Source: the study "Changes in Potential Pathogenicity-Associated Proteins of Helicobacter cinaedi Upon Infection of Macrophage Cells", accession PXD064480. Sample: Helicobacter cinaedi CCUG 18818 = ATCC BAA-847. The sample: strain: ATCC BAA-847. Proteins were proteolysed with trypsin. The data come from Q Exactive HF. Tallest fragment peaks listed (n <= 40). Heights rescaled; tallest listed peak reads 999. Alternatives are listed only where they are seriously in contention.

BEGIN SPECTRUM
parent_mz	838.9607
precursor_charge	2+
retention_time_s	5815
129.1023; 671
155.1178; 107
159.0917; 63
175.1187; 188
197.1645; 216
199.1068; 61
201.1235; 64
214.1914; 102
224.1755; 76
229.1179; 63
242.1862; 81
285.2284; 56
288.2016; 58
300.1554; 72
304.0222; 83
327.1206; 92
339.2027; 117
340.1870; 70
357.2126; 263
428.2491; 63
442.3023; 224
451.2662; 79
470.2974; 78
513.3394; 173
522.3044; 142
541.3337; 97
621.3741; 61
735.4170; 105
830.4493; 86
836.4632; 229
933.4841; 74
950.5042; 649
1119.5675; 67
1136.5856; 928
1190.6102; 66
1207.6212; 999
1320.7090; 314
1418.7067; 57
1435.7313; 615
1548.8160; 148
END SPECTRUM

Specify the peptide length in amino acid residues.
14 residues long.

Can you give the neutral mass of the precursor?
1675.907 Da, from (m/z − 1.00728) × 2.

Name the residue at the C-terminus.
Arginine, i.e. R.

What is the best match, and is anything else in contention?
KIDIAWNTNVAYIR [99%]

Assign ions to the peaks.
- 1207.62: y10
- 1136.59: y9
- 950.50: y8
- 1435.73: y12
- 1320.71: y11
- 357.21: b3
- 836.46: y7
- 442.30: a4
- 175.12: y1
- 513.34: a5
- 1548.82: y13
- 522.30: y4
- 339.20: b3-H2O
- 735.42: y6
- 214.19: a2
- 541.33: b5
- 830.45: parent-NH3++
- 242.19: b2
- 451.27: y3
- 470.30: b4
- 224.18: b2-H2O
- 933.48: y8-NH3
- 300.16: DIA internal
- 340.19: b3-NH3
- 1119.57: y9-NH3
- 201.12: ID-CO internal
- 229.12: ID internal
- 159.09: Imm-W
- 621.37: y5
- 288.20: y2
- 1418.71: y12-NH3

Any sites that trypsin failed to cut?
Uncut after K1; total 1.

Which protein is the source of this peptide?
Phosphate ABC transporter substrate-binding protein (HCBAA847_0507, A0AAI8QGH7), residues 54 to 67.

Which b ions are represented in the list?
b2, b3, b4 and b5.

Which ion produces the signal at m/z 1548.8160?
That peak, m/z 1548.8160, is y13: the last 13 residues (IDIAWNTNVAYIR), charge 1+.